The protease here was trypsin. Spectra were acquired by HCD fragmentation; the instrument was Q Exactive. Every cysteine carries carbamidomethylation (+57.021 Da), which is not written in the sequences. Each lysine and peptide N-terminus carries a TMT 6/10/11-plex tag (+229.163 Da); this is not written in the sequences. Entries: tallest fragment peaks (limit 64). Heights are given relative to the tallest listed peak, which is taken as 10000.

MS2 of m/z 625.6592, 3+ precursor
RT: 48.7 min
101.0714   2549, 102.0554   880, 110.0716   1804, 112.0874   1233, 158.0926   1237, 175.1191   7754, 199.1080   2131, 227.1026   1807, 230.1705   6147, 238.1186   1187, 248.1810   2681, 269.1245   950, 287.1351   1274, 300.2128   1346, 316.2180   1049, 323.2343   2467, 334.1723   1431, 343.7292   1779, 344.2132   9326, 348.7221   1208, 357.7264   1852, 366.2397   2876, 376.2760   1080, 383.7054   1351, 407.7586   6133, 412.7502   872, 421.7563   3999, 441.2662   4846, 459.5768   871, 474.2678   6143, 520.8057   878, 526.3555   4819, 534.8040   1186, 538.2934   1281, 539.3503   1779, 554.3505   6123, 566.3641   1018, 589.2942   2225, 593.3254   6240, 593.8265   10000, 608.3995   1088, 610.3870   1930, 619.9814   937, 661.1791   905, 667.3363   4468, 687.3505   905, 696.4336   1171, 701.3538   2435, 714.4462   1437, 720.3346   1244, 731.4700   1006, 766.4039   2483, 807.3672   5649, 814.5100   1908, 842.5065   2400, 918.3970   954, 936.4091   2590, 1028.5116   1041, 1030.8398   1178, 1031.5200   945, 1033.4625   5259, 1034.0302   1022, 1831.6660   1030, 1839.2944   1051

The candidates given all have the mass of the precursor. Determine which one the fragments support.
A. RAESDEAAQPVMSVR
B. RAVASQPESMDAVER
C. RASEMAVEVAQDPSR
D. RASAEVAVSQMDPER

Option B: RAVASQPESMDAVER. Series b and y, matched ions: 1 for A, 13 for B, 1 for C and 1 for D.

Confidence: 99%
Identified fragments: immonium Q 101.07, immonium E 102.06, immonium R-NH3 112.09, y1-NH3 158.09, y1 175.12, cleaved tag 230.17, y2-NH3 287.14, b5-H2O++ 348.72, b5++ 357.73, b6-H2O++ 412.75, b6++ 421.76, y4 474.27, b8++ 534.80, b3-NH3 539.35, y5 589.29, b4-NH3 610.39, prec-NH3+++ 619.98, b5-H2O 696.43, b11++ 701.35, b5 714.45, y6 720.33, y7 807.37, a6 814.51, b6 842.51, y8-H2O 918.40, y8 936.41, y9 1033.46